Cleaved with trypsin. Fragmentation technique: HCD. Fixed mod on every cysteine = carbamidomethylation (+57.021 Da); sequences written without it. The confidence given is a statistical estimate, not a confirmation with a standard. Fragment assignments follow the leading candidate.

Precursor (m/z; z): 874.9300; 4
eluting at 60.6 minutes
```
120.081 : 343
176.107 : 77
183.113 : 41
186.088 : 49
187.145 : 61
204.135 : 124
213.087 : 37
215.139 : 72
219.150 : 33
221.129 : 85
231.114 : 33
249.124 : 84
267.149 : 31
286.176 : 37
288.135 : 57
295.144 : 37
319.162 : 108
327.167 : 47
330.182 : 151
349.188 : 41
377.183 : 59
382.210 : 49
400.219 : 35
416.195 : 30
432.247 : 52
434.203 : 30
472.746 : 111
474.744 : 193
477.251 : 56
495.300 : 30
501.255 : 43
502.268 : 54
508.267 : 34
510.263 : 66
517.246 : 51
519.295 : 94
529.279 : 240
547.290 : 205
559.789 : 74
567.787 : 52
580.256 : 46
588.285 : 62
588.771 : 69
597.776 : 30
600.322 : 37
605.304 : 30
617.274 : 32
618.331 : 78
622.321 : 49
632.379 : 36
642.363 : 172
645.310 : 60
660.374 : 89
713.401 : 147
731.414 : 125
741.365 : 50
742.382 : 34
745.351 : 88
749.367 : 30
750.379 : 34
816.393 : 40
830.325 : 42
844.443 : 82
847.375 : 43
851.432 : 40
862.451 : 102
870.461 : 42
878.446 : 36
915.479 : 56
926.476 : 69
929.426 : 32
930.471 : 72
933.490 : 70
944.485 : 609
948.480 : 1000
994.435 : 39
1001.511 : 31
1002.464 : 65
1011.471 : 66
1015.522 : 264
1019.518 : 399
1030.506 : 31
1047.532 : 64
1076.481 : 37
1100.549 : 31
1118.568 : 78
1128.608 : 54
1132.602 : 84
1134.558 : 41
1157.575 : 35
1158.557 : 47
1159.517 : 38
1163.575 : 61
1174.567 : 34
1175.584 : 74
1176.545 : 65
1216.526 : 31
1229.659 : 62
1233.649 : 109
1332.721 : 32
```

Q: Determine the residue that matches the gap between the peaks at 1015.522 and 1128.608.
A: The gap amounts to 113.086; the matching residue is leucine or isoleucine (L/I) at residue mass 113.084.

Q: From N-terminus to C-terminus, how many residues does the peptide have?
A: Residues: 34.

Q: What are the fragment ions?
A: 204.135 y2; 319.162 y3; 432.247 y4; 618.331 y5; 944.485 y8; 472.746 y8^2; 1015.522 y9; 508.267 y9^2; 1128.608 y10; 1229.659 y11; 249.124 b2; 377.183 b4; 434.203 b5; 547.290 b6; 660.374 b7; 731.414 b8; 862.451 b9; 933.490 b10; 1047.532 b11; 1118.568 b12; 1175.584 b13; 600.322 y5-H2O; 926.476 y8-H2O; 231.114 b2-H2O; 288.135 b3-H2O; 416.195 b5-H2O; 529.279 b6-H2O; 642.363 b7-H2O; 713.401 b8-H2O; 844.443 b9-H2O; 915.479 b10-H2O; 1030.506 b11-NH3; 1100.549 b12-H2O; 1157.575 b13-H2O; 1158.557 b13-NH3; 221.129 a2; 349.188 a4; 519.295 a6; 632.379 a7; 186.088 int. AN; 187.145 int. TL-CO; 213.087 int. PD; 215.139 int. TL; 267.149 int. FF-CO; 286.176 int. TLA; 295.144 int. FF; 327.167 int. PTQ; 120.081 imm F

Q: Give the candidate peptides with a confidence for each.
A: FTGAGILAMANAGPDTNGSQFFVTLAPTQWLDGK
Conf.: probable, 90%

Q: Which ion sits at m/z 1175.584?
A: What appears at m/z 1175.584 is b13, namely the first 13 residues (FTGAGILAMANAG), charge 1+.